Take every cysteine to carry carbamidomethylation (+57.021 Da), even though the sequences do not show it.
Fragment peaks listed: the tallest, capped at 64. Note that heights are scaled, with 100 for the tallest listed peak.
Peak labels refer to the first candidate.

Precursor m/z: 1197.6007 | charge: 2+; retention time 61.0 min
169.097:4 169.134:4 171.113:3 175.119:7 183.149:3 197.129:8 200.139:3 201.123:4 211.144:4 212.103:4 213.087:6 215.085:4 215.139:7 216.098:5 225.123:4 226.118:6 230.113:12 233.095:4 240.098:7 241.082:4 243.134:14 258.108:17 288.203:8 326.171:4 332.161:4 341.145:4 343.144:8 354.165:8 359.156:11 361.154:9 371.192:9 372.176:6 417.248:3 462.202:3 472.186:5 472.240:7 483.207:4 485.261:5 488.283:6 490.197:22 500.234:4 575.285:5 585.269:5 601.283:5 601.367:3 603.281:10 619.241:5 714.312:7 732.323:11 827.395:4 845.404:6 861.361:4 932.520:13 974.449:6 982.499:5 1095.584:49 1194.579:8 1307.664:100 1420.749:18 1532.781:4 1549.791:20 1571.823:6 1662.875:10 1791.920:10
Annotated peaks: 288.203 = y2, 417.248 = y3, 488.283 = y4, 601.367 = y5, 932.520 = y8, 1095.584 = y9, 1307.664 = y11, 1420.749 = y12, 1549.791 = y13, 1662.875 = y14, 1791.920 = y15, 233.095 = b2, 361.154 = b3, 490.197 = b4, 603.281 = b5, 732.323 = b6, 845.404 = b7, 974.449 = b8, 215.085 = b2-18, 343.144 = b3-18, 472.186 = b4-18, 585.269 = b5-18, 714.312 = b6-18, 827.395 = b7-18, 462.202 = a4, 575.285 = a5, 169.097 = int(PA), 183.149 = int(IP-28), 211.144 = int(IP), 212.103 = int(TQ-18), 213.087 = int(PD), 215.139 = int(EI-28), 225.123 = int(EI-18), 230.113 = int(TQ), 240.098 = int(QE-18), 243.134 = int(EI), 258.108 = int(QE), 326.171 = int(IPD), 332.161 = int(YPA), 341.145 = int(TQE-18), 354.165 = int(EIE-18), 359.156 = int(TQE), 371.192 = int(QEI), 372.176 = int(EIE), 472.240 = int(TQEI), 485.261 = int(EIEI), 500.234 = int(QEIE)
Proposed peptide: MTQEIEIEIPDYPAYLAERI
Match confidence: 0.99
Modified residues: none | Formula: C108H168N24O35S | Mass error: +1.8 ppm | Bond coverage: 14 of 19 | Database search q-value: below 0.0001 | Protein: Methylglyoxal synthase (mgsA, B6EI79) | Position in protein: 132-151 | Observed mass: 2393.187 Da | Order not fixed by the main ion series: M1-T2, P10-D11, P13-Y15, R19-I20

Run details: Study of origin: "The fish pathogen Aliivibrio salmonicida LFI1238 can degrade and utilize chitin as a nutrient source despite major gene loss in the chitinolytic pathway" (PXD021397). Biological source: Aliivibrio salmonicida LFI1238. Sample details: strain: LFI1238; medium: minimal medium with 1% beta-chitin as sole carbon source; time: mid-exponential phase. Digested with trypsin. Tandem mass spectra were obtained on Q Exactive by means of HCD fragmentation.